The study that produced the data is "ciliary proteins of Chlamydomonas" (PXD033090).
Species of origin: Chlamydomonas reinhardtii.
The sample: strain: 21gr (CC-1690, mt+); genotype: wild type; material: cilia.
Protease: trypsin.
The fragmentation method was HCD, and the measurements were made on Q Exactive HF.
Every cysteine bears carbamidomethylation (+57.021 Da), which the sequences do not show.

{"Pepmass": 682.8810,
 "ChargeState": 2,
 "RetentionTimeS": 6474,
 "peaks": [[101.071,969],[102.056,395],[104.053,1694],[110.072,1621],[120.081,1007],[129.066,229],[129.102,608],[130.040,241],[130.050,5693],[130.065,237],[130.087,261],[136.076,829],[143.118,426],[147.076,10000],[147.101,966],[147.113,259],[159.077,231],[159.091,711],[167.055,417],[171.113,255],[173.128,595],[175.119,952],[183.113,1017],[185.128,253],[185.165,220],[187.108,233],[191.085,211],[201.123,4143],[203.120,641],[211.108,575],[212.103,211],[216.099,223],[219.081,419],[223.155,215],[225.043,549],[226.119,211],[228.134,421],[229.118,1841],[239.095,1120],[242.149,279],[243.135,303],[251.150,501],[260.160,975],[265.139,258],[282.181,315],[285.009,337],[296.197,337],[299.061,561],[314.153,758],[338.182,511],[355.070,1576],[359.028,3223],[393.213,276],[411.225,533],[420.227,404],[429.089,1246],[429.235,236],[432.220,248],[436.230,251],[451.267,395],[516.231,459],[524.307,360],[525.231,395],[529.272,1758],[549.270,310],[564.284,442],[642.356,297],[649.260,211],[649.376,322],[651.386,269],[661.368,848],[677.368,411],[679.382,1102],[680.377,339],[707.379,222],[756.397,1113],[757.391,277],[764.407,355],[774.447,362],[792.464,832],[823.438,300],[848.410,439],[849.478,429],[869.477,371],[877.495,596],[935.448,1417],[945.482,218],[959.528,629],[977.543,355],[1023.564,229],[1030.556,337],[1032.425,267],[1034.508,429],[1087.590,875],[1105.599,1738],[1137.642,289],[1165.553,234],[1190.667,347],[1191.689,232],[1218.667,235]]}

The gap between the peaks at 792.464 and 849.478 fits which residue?
Measured gap 57.014 versus residue mass 57.021: a match to glycine (G).

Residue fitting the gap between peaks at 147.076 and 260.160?
Observed 113.084, residue mass 113.084, matched to leucine or isoleucine (L/I).

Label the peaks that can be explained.
147.076	y1+
130.050	y1-NH3+
201.123	a2+
229.118	b2+
1105.599	b11+
110.072	Imm-H
679.382	b6+
260.160	y2+
101.071	Imm-Q
1087.590	b11-H2O+
661.368	b6-H2O+
792.464	b7+
959.528	b9-H2O+
211.108	b2-H2O+
411.225	b4-H2O+
338.182	int SIH
251.150	int IH
849.478	b8+
143.118	int IG-CO
451.267	int ISIH
102.056	a1+
774.447	b7-H2O+
524.307	b5-H2O+
977.543	b9+
1030.556	b10-H2O+
243.135	y2-NH3+
823.438	y8+
242.149	y2-H2O+
651.386	a6+
171.113	int IG
436.230	int HIGQ
429.235	b4+
1218.667	b12+
1023.564	y10+
129.066	y1-H2O+
223.155	int IH-CO

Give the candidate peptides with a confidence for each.
1. EVISIHIGQAGIQ	0.99

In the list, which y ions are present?
y1, y2, y8 and y10.

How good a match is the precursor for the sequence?
From the calculated m/z, 682.8803, an error of +1.1 ppm follows.

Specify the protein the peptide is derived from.
Tubulin alpha-2 chain (TUBA2, P09205), residues 3 to 15 (not unique: other genes encoding it, 1).